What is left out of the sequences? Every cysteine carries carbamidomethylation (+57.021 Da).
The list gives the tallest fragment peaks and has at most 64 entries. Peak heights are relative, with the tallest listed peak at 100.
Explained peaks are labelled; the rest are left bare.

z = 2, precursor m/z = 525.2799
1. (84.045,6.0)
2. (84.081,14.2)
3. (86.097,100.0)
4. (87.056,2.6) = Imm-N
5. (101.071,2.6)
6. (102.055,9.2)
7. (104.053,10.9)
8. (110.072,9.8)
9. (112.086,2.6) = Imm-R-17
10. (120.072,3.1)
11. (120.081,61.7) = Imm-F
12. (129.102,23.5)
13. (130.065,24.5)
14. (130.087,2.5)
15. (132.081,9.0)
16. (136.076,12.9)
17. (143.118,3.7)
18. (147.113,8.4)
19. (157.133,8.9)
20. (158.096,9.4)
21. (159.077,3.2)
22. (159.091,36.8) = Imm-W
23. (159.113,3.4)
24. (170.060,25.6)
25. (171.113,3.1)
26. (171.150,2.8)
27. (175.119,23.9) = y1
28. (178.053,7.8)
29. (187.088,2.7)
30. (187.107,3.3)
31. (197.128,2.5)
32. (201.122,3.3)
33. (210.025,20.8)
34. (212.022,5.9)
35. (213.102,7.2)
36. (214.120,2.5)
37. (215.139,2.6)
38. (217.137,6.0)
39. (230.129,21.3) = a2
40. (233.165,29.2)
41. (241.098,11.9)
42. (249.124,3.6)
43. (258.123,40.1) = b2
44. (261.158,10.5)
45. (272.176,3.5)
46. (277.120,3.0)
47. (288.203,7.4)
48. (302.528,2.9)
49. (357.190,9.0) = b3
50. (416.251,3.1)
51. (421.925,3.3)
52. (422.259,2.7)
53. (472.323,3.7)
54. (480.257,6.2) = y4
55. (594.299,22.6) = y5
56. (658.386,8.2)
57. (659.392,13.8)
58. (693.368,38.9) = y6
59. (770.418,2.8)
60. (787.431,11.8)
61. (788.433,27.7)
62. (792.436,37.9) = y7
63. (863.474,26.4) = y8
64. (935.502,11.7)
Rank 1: WAVVNFSAR
Est. probability: 99%
Monoisotopic mass: 1048.5454 Da
Error: -0.2 ppm
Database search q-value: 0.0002

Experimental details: Protein digestion was performed with trypsin. Spectrometer: Q Exactive HF.